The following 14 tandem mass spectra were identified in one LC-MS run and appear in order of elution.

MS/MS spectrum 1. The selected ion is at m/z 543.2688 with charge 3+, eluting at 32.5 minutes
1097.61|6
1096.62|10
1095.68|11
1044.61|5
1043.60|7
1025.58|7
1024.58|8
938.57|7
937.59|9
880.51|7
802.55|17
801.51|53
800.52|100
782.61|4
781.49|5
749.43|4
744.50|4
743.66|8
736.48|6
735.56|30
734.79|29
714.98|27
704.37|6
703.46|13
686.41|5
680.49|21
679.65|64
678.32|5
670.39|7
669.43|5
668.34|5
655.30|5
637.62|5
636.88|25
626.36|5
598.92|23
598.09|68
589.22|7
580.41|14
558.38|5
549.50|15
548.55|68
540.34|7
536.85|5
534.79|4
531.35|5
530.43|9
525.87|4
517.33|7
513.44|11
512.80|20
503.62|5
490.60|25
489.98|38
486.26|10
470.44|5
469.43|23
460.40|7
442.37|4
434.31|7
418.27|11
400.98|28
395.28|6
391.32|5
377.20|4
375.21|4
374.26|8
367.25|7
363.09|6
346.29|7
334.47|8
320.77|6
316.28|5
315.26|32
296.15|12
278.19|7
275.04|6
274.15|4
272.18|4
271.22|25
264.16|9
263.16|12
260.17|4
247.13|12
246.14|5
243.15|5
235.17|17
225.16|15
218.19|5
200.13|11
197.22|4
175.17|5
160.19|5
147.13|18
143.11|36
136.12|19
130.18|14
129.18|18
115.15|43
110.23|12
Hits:
* AAQYVASHPGEVCPAK: 90%
Assigned peaks: 800.52 y8 | 548.55 y11++ | 598.09 y12++ | 679.65 y13++ | 801.51 y8 isotope | 115.15 a2 | 143.11 b2 | 315.26 y3 | 400.98 y8++ | 271.22 b3 | 469.43 y9++ | 512.80 y10++ | 136.12 Y immonium | 129.18 y1-H2O | 147.13 y1 | 703.46 y7 | 110.23 H immonium | 200.13 y2-H2O | 1095.68 y11 | 418.27 y4 | 1096.62 y11 isotope | 937.59 y9 | 743.66 y14++ | 1024.58 y10 | 517.33 y5 | 434.31 b4 | 938.57 y9 isotope | 704.37 y7 isotope | 243.15 a3 | 218.19 y2

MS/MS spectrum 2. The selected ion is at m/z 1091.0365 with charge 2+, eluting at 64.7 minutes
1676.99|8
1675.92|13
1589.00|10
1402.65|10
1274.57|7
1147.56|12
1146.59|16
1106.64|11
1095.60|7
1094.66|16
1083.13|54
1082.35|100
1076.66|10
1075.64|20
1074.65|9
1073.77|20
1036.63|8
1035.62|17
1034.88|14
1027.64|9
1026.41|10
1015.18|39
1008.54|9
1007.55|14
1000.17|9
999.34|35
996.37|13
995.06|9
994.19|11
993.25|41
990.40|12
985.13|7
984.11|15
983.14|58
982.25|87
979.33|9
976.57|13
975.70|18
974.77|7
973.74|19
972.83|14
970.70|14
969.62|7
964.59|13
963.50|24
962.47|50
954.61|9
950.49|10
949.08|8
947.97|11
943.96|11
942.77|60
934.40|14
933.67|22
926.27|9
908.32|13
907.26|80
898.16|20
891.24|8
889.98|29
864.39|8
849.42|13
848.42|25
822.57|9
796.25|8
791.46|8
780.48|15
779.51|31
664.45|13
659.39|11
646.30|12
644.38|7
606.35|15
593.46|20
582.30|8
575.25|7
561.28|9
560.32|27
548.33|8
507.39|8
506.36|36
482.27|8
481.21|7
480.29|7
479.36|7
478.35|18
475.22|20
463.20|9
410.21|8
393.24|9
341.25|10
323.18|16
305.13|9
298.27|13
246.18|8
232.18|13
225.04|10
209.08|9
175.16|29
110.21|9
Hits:
* LAIAHSADQQALNGGQMGWGR: 99%
Modifications: none
Precursor mass error: +1.8 ppm
Backbone bonds with an ion: 17 of 20
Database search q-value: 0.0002
Assigned peaks: 1082.35 prec-H2O++ | 907.26 y17++ or b9 | 942.77 y18++ | 962.47 y9 | 506.36 b5 | 999.34 y19++ | 779.51 b8 | 175.16 y1 | 848.42 y8 | 963.50 y9 isotope | 1075.64 y10 | 593.46 b6 | 475.22 y4 | 478.35 a5 | 975.70 b19++ | 1035.62 b10 | 1146.59 y11 | 780.48 b8 isotope | 606.35 y5 | 1034.88 y20++ | 849.42 y8 isotope | 232.18 y2 | 1675.92 y16 | 298.27 b3 | 664.45 b7 | 1147.56 y11 isotope | 646.30 b7-H2O | 1106.64 b11 | 341.25 a4 | 1589.00 y15 | 1402.65 y13 | 1076.66 y10 isotope | 110.21 H immonium | 1036.63 b10 isotope | 791.46 y7 | 1676.99 y16 isotope | 507.39 b5 isotope | 1274.57 y12 | 575.25 b6-H2O

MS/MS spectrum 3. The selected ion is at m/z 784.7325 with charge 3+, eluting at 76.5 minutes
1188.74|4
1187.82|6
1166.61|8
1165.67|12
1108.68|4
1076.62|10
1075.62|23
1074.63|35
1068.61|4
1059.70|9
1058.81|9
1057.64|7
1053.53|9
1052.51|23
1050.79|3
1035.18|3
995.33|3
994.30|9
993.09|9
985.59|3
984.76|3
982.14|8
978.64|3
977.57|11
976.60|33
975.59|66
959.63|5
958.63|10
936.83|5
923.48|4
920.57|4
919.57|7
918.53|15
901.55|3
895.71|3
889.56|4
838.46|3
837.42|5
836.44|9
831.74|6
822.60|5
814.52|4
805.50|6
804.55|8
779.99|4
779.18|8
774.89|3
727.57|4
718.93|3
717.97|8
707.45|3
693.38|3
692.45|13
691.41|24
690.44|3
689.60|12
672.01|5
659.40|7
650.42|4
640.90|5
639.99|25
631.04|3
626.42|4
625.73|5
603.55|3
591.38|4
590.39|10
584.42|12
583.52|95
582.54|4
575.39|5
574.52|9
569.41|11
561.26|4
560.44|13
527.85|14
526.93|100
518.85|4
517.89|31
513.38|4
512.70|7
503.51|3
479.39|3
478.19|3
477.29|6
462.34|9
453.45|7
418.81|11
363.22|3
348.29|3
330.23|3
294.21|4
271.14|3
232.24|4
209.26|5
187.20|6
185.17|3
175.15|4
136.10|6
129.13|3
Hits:
* RHNNQGESELIVGNLTLNMGR: 99%
Modifications: none
Precursor mass error: -0.3 ppm
Backbone bonds with an ion: 17 of 20
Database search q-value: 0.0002
Assigned peaks: 526.93 b9++ | 583.52 b10++ | 975.59 y9 | 1074.63 y10 | 976.60 y9 isotope | 517.89 b9-H2O++ | 639.99 b11++ | 691.41 y6 | 1052.51 b9 | 1075.62 y10 isotope | 918.53 y8 | 692.45 y6 isotope | 1165.67 b10 | 689.60 b12++ | 418.81 b7++ | 958.63 y9-NH3 | 590.39 y5 | 462.34 b8++ | 574.52 b10-H2O++ | 1053.53 b9 isotope | 836.44 b7 | 717.97 b13++ | 1166.61 b10 isotope | 804.55 y7 | 919.57 y8 isotope | 477.29 y4 | 1187.82 y11 | 959.63 y9-NH3 isotope | 837.42 b7 isotope | 650.42 b5 | 175.15 y1 | 591.38 y5 isotope | 1188.74 y11 isotope | 294.21 b2 | 232.24 y2 | 923.48 b8 | 363.22 y3 | 129.13 a1 | 774.89 b14++ | 707.45 b6 | 901.55 y8-NH3

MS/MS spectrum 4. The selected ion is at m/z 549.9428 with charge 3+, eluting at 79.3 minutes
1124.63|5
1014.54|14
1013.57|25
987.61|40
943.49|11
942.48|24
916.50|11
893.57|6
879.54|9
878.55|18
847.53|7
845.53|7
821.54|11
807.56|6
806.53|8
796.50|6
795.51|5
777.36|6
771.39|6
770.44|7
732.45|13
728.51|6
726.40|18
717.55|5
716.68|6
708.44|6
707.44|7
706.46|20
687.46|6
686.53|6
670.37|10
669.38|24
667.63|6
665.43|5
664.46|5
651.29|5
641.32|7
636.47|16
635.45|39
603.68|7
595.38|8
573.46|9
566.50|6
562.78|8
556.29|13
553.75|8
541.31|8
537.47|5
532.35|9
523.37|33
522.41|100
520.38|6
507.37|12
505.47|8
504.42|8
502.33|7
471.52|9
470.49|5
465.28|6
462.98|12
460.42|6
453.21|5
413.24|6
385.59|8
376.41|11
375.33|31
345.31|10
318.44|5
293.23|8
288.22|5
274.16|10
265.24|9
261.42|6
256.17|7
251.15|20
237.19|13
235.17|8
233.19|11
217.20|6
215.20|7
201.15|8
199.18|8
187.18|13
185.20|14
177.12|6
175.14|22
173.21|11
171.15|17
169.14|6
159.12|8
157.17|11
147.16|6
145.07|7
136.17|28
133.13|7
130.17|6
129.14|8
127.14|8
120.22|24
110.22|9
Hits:
* VHSECLTGDALFSLR: 90%
Assigned peaks: 522.41 y4 | 635.45 y5 | 523.37 y4 isotope | 375.33 y3 | 1013.57 b10 | 669.38 b6 | 942.48 b9 | 120.22 F immonium | 175.14 y1 | 706.46 y6 | 878.55 y8 | 636.47 y5 isotope | 1014.54 b10 isotope | 556.29 b5 | 237.19 b2 | 462.98 b9-H2O++ | 507.37 b10++ | 376.41 y3 isotope | 943.49 b9 isotope | 157.17 y1-H2O | 821.54 y7 | 670.37 b6 isotope | 879.54 y8 isotope | 110.22 H immonium | 504.42 y4-H2O | 770.44 b7 | 707.44 y6 isotope | 288.22 y2 | 453.21 b4

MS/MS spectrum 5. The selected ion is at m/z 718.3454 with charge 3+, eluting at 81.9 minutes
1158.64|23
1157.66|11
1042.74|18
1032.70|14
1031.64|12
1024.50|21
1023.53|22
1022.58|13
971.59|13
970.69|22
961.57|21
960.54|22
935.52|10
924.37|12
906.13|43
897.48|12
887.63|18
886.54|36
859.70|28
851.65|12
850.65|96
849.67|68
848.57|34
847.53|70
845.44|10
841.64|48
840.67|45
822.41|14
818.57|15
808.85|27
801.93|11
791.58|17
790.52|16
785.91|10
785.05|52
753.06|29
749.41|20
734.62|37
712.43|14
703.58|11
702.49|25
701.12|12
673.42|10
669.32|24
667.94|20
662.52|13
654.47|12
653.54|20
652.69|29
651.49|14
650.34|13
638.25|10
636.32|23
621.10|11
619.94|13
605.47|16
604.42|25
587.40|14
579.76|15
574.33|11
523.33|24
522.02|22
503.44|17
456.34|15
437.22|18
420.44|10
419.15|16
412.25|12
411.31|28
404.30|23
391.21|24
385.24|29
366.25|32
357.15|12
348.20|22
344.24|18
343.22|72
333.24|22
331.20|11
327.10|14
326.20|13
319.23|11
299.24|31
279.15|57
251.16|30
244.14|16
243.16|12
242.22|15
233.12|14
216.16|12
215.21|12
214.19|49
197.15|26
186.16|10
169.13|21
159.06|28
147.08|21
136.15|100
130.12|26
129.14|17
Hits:
* VNEIETYM[+15.9949]DGVHLICTTAK: 90%
Assigned peaks: 136.15 Y immonium | 343.22 b3 | 849.67 y15++ | 785.05 y14++ | 214.19 b2 | 906.13 y16++ | 734.62 y13++ | 886.54 y8 | 197.15 b2-NH3 | 669.32 b6-NH3 | 523.33 y5 | 636.32 y6 | 522.02 y10++ | 970.69 y17++ | 147.08 y1 | 749.41 y7 | 1042.74 y10 | 887.63 y8 isotope | 129.14 y1-H2O | 456.34 b4 | 326.20 b3-NH3 | 319.23 y3 | 1157.66 y11 | 186.16 a2 | 420.44 y4

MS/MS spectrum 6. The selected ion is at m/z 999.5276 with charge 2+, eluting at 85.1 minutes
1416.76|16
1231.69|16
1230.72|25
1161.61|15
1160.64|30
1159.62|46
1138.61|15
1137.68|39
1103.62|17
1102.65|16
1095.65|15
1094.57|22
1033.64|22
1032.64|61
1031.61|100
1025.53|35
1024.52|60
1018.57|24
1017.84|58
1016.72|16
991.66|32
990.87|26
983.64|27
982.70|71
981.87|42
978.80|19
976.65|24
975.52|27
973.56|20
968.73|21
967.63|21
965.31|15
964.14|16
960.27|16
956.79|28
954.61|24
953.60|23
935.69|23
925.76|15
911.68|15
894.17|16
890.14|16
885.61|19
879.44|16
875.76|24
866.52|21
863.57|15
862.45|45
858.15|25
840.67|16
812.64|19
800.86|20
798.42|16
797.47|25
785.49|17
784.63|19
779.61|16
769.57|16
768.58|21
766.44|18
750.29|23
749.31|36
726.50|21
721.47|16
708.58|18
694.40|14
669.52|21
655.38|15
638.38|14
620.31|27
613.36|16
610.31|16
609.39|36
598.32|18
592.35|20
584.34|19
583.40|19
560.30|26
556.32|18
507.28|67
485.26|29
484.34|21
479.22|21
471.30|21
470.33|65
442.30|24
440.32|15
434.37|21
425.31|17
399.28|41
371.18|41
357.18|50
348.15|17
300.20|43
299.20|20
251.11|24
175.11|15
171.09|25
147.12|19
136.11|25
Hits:
* VAIDAINAAGAPHCFLSVTK: 90%
Assigned peaks: 1031.61 y9 | 470.33 b5 | 1032.64 y9 isotope | 1159.62 y11 | 399.28 b4 | 371.18 a4 | 1160.64 y11 isotope | 990.87 prec-H2O++ | 171.09 b2 | 858.15 y17++ | 1230.72 y12 | 797.47 y7 | 442.30 a5 | 434.37 y4 | 471.30 b5 isotope | 768.58 b8 | 967.63 b11 | 669.52 a7 | 583.40 b6 | 147.12 y1 | 708.58 y14++ | 798.42 y7 isotope | 1102.65 y10 | 1231.69 y12 isotope | 879.44 b10-NH3 | 694.40 y6

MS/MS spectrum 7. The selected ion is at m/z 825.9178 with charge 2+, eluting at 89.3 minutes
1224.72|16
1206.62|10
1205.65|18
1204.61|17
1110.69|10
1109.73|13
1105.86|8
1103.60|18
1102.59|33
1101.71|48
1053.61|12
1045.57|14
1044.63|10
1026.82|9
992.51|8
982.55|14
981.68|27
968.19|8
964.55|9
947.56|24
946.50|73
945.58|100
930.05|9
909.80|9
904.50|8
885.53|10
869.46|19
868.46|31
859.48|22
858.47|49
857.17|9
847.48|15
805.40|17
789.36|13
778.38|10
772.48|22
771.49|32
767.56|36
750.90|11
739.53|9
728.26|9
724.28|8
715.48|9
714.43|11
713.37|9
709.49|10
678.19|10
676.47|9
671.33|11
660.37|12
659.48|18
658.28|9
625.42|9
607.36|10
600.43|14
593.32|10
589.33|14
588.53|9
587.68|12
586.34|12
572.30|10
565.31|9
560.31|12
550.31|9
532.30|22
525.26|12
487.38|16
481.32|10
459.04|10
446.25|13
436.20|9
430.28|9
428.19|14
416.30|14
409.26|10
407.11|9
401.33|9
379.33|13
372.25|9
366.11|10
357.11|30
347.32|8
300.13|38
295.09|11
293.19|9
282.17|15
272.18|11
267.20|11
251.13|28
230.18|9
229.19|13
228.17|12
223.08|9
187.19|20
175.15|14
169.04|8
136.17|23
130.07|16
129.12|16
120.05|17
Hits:
* EGIFCGVSSGGAVAGALR: 90%
Assigned peaks: 945.58 y11 | 946.50 y11 isotope | 858.47 y10 | 1101.71 y13 | 300.13 b3 | 1102.59 y13 isotope | 771.49 y9 | 859.48 y10 isotope | 532.30 b5-H2O | 187.19 b2 | 120.05 F immonium | 1204.61 y14 | 487.38 y5 | 282.17 b3-H2O | 416.30 y4 | 175.15 y1 | 589.33 b6-H2O | 586.34 y6 | 272.18 a3 | 714.43 y8 | 1044.63 y12 | 607.36 b6 | 676.47 y15++ | 550.31 b5 | 169.04 b2-H2O

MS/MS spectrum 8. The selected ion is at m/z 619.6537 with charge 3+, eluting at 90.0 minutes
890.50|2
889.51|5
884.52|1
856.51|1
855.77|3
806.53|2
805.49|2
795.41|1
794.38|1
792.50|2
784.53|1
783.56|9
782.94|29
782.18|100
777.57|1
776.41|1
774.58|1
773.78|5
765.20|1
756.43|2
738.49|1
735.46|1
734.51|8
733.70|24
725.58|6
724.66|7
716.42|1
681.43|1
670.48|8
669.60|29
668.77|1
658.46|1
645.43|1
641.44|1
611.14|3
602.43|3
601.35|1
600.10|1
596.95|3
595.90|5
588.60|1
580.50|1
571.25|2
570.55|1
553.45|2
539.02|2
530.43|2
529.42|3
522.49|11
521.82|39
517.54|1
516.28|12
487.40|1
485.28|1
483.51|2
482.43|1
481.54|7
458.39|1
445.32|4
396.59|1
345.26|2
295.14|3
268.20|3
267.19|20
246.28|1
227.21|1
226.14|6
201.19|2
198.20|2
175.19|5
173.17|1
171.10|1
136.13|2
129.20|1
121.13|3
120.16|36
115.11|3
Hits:
* FFPQFNDRFEAIAVR: 99%
Modifications: none
Precursor mass error: +1.2 ppm
Backbone bonds with an ion: 8 of 14
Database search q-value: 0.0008
Assigned peaks: 782.18 y13++ | 521.82 y13+++ | 120.16 F immonium | 669.60 y11++ | 733.70 y12++ | 267.19 a2 | 783.56 b13-H2O++ | 481.54 y8++ | 175.19 y1 | 595.90 y10++ | 295.14 b2 | 855.77 y14++ | 529.42 y5

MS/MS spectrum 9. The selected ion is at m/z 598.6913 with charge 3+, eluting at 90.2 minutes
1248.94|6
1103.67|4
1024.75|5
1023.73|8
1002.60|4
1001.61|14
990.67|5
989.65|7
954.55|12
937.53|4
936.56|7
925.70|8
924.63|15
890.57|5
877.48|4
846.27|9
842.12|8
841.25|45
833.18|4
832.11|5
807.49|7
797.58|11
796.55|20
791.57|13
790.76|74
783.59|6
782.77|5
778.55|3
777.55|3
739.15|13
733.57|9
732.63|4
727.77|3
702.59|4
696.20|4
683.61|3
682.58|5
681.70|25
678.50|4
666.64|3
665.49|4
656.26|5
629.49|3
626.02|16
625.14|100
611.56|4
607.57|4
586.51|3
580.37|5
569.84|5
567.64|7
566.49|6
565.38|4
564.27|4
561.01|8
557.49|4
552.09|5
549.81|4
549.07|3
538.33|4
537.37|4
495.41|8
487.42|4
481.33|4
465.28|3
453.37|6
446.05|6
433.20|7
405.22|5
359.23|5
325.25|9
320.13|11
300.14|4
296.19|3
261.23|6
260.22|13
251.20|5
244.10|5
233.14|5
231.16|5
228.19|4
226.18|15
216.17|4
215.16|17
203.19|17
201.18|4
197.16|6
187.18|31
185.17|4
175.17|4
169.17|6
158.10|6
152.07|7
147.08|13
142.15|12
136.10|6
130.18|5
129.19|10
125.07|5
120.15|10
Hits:
* LTCDIPQVKPLNIVIK: 90%
Assigned peaks: 625.14 y11++ | 790.76 y14++ | 841.25 y15++ | 187.18 a2 | 681.70 y12++ | 796.55 y7 | 215.16 b2 | 924.63 y8 | 147.08 y1 | 260.22 y2 | 739.15 y13++ | 797.58 y7 isotope | 129.19 y1-H2O | 1023.73 y9 | 925.70 y8 isotope | 433.20 b4 | 1248.94 y11 | 197.16 b2-H2O | 359.23 y3 | 1024.75 y9 isotope | 300.14 b3-H2O | 586.51 y5

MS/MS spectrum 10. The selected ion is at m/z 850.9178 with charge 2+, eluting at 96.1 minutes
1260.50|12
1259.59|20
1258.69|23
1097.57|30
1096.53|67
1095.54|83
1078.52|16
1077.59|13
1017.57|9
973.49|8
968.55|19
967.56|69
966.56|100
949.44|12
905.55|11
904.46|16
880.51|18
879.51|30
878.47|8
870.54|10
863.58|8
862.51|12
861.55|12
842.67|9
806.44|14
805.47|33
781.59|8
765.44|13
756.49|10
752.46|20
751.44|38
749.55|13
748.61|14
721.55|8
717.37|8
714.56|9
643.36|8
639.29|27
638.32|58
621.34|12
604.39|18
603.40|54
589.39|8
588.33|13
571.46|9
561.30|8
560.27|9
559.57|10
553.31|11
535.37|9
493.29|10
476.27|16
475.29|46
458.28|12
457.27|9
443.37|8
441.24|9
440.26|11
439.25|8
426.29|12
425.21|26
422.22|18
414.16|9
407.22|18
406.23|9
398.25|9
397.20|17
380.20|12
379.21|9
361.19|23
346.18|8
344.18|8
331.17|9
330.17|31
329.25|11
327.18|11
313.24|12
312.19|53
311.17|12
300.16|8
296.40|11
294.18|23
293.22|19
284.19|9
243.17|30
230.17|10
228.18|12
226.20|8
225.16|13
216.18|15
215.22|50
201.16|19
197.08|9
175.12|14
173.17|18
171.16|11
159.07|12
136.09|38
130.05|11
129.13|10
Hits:
* ELSLYESQLYNWR: 99%
Modifications: none
Precursor mass error: +0.3 ppm
Backbone bonds with an ion: 11 of 12
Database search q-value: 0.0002
Assigned peaks: 966.56 y7 | 1095.54 y8 | 967.56 y7 isotope | 1096.53 y8 isotope | 638.32 y4 | 312.19 b3-H2O | 215.22 a2 | 475.29 y3 | 751.44 y5 | 136.09 Y immonium | 330.17 b3 | 879.51 y6 | 243.17 b2 | 639.29 y4 isotope | 425.21 b4-H2O | 1258.69 y9 | 361.19 y2 | 752.46 y5 isotope | 1259.59 y9 isotope | 880.51 y6 isotope | 476.27 y3 isotope | 1078.52 y8-NH3 | 175.12 y1 | 225.16 b2-H2O | 1077.59 y8-H2O | 588.33 b5-H2O | 458.28 y3-NH3 | 949.44 y7-NH3 | 159.07 W immonium | 440.26 y6++ | 457.27 y3-H2O | 443.37 b4 | 344.18 y2-NH3 | 717.37 b6-H2O

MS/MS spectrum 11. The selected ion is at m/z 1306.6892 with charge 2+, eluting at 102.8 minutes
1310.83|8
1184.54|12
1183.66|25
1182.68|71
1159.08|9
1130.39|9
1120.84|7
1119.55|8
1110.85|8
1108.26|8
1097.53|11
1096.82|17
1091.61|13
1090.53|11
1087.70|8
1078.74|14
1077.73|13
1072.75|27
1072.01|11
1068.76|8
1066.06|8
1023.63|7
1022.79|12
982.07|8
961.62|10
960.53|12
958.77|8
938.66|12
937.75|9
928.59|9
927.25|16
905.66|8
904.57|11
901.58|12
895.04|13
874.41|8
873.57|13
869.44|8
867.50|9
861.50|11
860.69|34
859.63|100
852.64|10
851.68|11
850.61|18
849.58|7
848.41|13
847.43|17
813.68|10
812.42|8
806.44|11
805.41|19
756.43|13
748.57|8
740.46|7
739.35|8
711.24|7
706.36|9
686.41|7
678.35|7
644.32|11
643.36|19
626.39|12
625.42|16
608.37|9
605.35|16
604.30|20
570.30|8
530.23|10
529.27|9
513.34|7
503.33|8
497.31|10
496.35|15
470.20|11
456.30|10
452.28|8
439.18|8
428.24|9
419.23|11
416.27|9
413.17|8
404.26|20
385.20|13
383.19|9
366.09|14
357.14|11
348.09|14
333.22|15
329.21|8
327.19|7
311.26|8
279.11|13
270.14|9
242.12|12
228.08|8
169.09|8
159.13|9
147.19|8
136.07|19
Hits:
* IAGLDVGADDYLVKPFALEELHAR: 99%
Modifications: none
Precursor mass error: -0.3 ppm
Backbone bonds with an ion: 13 of 23
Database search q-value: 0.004
Assigned peaks: 1182.68 y10 | 1183.66 y10 isotope | 136.07 Y immonium | 625.42 y5 | 496.35 y4 | 242.12 b3 | 938.66 y8 | 1022.79 y18++ | 470.20 b5 | 1090.53 b11 | 383.19 y3 | 867.50 y7 | 608.37 b7-H2O or y5-NH3 | 452.28 b5-H2O | 812.42 b9 | 958.77 y16++ | 228.08 y2-H2O | 1310.83 y11 | 1120.84 y20-H2O++ | 327.19 a4

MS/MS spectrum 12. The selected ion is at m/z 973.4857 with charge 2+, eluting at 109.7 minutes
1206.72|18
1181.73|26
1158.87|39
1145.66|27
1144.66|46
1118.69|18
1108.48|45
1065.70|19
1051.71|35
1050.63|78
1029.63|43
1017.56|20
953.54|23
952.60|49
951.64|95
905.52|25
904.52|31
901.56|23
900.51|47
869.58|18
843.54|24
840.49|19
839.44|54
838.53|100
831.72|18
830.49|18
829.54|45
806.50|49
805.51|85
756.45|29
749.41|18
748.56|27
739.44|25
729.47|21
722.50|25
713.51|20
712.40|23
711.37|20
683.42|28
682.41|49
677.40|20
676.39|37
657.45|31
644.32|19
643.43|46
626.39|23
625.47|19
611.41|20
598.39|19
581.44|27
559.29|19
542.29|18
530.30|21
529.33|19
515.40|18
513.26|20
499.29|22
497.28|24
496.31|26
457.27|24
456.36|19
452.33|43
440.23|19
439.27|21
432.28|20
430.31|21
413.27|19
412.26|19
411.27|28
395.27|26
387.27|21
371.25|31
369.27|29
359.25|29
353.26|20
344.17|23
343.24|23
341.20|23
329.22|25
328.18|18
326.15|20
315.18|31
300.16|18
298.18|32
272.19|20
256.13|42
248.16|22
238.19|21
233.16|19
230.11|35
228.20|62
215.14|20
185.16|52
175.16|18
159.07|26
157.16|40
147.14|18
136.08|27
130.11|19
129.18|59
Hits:
* ATTLQACLDEAGDNLAALR: 90%
Assigned peaks: 900.51 y9 | 1144.66 y11 | 829.54 y8 | 1029.63 y10 | 256.13 b3-H2O | 157.16 y1-H2O | 657.45 y6 | 359.25 y3 | 369.27 b4-H2O | 1145.66 y11 isotope | 901.56 y9 isotope | 430.31 y4 | 387.27 b4 | 515.40 b5 | 830.49 y8 isotope | 175.16 y1

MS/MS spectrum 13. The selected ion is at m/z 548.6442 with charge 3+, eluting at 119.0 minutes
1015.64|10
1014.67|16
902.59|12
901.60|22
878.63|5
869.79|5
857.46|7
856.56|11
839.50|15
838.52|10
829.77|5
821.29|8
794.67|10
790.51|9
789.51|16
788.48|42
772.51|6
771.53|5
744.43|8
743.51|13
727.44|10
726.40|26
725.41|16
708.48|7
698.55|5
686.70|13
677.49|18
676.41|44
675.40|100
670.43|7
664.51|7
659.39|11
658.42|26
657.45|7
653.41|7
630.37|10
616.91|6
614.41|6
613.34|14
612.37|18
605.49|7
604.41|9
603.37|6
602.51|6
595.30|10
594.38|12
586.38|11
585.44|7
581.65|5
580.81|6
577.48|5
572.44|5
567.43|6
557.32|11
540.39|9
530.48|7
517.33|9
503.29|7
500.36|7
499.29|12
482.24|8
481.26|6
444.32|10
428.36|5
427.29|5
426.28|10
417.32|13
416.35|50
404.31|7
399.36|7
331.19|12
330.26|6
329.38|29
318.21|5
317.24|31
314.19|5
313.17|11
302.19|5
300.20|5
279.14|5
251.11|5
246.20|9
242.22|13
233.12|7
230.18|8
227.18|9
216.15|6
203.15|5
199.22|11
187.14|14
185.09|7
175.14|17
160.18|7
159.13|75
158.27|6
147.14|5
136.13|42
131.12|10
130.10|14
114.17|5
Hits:
* SVDNTLLLIQMVAAR: 99%
Modifications: none
Precursor mass error: +1.9 ppm
Backbone bonds with an ion: 11 of 14
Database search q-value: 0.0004
Assigned peaks: 675.40 y6 | 159.13 a2 | 416.35 y4 | 676.41 y6 isotope | 788.48 y7 | 317.24 y3 | 726.40 b14-H2O++ or b7-NH3 | 658.42 y6-NH3 | 901.60 y8 | 612.37 b6-H2O | 175.14 y1 | 789.51 y7 isotope | 725.41 b7-H2O | 1014.67 y9 | 187.14 b2 | 743.51 b7 | 417.32 y4 isotope | 499.29 b5-H2O | 902.59 y8 isotope | 659.39 y6-NH3 isotope | 856.56 b8 | 630.37 b6 | 1015.64 y9 isotope | 838.52 b8-H2O | 246.20 y2 | 540.39 b10-H2O++ | 517.33 b5 | 664.51 b12++ | 857.46 b8 isotope | 300.20 y3-NH3 | 302.19 b3

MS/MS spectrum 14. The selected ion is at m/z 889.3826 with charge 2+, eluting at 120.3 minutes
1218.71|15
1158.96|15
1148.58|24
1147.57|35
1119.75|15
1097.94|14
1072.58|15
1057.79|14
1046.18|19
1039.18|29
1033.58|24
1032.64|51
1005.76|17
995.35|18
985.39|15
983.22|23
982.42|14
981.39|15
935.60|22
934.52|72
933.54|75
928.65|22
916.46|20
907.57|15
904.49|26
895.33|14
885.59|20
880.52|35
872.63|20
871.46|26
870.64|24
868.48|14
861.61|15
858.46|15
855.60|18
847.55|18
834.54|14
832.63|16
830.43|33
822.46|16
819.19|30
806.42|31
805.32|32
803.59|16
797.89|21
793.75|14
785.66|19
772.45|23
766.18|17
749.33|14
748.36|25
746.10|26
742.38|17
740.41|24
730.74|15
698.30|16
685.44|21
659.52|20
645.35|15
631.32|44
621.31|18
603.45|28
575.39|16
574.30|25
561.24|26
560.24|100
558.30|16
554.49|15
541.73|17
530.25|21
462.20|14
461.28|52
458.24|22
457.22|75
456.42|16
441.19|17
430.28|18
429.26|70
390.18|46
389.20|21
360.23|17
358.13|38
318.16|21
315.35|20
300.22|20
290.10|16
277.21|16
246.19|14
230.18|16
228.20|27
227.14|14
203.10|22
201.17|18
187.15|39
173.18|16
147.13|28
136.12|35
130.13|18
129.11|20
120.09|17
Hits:
* [-17.0265]-QMDVCADVCQQIAGGEK: 90%
Assigned peaks: 560.24 b5 | 933.54 y9 | 457.22 b4 | 429.26 a4 | 461.28 y5 | 1032.64 y10 | 390.18 y4 | 631.32 b6 | 358.13 b3 | 880.52 prec-H2O++ | 1147.57 y11 | 830.43 y8 | 147.13 y1 | 561.24 b5 isotope | 574.30 y6 or y11++ | 1148.58 y11 isotope | 1033.58 y10 isotope | 458.24 b4 isotope | 685.44 y7-NH3 | 129.11 y1-H2O | 916.46 y9-NH3 | 1218.71 y12 | 462.20 y5 isotope

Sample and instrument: The sample was digested using trypsin. Fragmentation: HCD; instrument: Orbitrap Fusion. Expect fragment mass errors of up to 0.5 m/z.